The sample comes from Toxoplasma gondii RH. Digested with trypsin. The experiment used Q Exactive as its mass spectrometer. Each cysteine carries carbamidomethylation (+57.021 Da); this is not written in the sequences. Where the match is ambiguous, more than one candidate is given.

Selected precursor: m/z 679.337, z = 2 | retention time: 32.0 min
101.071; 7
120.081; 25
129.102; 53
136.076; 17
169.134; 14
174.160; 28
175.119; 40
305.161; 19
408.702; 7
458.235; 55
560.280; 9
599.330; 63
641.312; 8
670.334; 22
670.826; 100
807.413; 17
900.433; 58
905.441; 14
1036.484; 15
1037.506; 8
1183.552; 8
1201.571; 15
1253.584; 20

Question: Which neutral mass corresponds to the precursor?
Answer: With 1.00728 as the proton mass, (m/z − 1.00728) × 2 = 1356.659 Da.

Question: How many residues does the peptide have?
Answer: Number of residues: 11.

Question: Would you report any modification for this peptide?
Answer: Nope.

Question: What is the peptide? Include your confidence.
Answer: RVSDQFTAMFR
Probability correct: 99%
Alternative assignments: none

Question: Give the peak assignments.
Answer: 175.119 is y1; 900.433 is y7; 1201.571 is y10; 458.235 is b4; 905.441 is b8; 1036.484 is b9; 1183.552 is b10; 305.161 is y2-NH3; 408.702 is b7-H2O^2; 670.334 is prec-H2O^2; 670.826 is prec-NH3^2; 101.071 is immonium Q; 120.081 is immonium F

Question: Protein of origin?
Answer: Tubulin beta chain (P10878), residues 380 to 390.

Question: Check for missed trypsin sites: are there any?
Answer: The missed-cleavage count is 1, with no cut after R1.